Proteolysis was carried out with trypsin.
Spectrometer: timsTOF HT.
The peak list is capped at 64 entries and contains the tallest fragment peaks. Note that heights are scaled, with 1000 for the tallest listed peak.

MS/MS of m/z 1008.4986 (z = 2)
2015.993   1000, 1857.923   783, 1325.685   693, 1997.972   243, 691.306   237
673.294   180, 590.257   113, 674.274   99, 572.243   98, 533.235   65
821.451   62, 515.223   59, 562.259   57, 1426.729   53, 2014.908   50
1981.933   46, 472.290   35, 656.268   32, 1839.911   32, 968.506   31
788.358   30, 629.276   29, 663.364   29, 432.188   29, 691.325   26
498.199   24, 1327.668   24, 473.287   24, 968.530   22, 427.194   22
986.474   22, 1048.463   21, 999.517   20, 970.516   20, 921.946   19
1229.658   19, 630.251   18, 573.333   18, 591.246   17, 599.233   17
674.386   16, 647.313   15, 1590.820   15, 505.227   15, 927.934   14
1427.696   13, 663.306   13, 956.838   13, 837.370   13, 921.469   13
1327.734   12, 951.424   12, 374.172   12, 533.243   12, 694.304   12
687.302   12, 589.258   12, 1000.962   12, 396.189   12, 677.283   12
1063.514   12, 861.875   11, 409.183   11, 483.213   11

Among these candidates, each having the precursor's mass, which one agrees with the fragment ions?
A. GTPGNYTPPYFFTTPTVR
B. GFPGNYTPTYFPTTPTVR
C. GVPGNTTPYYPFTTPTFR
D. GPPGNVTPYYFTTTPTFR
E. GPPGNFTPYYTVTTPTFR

Answer A: GTPGNYTPPYFFTTPTVR.

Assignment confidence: very high
Assignments: 2015.993 (precursor), 1857.923 (y16), 1325.685 (y11), 691.306 (b7), 673.294 (b7-H2O), 590.257 (b6), 674.274 (b7-NH3), 572.243 (b6-H2O), 533.235 (int(PGNYT)), 821.451 (y7), 562.259 (a6), 1426.729 (y12), 472.290 (y4), 1839.911 (y16-H2O), 788.358 (b8), 432.188 (int(PGNY)), 968.530 (y8), 427.194 (b5), 1048.463 (b10), 573.333 (y5), 674.386 (y6), 663.306 (a7), 396.189 (int(FFT)), 409.183 (b5-H2O)